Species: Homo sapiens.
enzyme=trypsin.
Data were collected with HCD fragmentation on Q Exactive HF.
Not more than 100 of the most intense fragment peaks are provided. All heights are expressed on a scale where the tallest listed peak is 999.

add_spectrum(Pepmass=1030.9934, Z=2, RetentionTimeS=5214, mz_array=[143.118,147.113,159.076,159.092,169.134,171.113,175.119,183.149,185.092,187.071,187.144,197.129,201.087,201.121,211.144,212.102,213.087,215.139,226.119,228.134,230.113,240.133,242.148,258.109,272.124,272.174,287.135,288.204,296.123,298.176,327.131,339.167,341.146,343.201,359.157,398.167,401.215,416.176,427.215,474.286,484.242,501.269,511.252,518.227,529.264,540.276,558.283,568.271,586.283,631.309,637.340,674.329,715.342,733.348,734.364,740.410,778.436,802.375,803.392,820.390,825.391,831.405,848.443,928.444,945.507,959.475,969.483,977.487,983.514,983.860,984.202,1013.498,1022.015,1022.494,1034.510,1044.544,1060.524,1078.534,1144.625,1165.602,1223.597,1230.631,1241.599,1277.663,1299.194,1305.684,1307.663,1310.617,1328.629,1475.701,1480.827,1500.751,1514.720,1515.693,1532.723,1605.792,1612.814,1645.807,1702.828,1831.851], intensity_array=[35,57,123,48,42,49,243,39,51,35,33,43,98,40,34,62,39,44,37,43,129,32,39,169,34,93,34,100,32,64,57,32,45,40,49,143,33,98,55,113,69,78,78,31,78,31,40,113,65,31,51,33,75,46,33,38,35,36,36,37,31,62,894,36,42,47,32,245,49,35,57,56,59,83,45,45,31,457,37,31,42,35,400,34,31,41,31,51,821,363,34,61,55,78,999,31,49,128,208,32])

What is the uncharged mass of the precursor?
Result 2059.972 Da; calc: (m/z − 1.00728) × 2.

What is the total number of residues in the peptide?
It contains 18 residues.

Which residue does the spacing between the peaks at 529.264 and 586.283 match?
Gap: 57.019 | Match: glycine (G) | Residue mass: 57.021

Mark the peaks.
175.119: y1 +R | 288.204: y2 +I | 474.286: y3 +W | 848.443: y6 +PNY | 977.487: y7 +E | 1078.534: y8 +T | 1241.599: y9 +Y | 1328.629: y10 +S | 1475.701: y11 +F | 1532.723: y12 +G | 1645.807: y13 +L | 1702.828: y14 +G | 1831.851: y15 +E | 159.076: b2 +SA | 230.113: b3 +A | 359.157: b4 +E | 416.176: b5 +G | 529.264: b6 +L | 586.283: b7 +G | 733.348: b8 +F | 820.390: b9 +S | 734.364: y5-NH3 | 959.475: y7-H2O | 1060.524: y8-H2O | 1223.597: y9-H2O | 1310.617: y10-H2O | 1514.720: y12-H2O | 1515.693: y12-NH3 | 212.102: b3-H2O | 341.146: b4-H2O | 398.167: b5-H2O | 511.252: b6-H2O | 568.271: b7-H2O | 715.342: b8-H2O | 802.375: b9-H2O | 501.269: a6 | 143.118: int(GL-CO) | 171.113: int(GL) | 187.071: int(EG) | 201.087: int(AE) | 228.134: int(GLG) | 258.109: int(AEG) | 272.124: int(AAE) | 674.329: int(PNYWI) | 159.092: Imm-W

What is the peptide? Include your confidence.
SAAEGLGFSYTEPNYWIR
Match confidence: 0.99

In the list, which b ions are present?
b2, b3, b4, b5, b6, b7, b8 and b9.

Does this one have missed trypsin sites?
No, none.

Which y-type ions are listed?
y1, y2, y3, y6, y7, y8, y9, y10, y11, y12, y13, y14 and y15.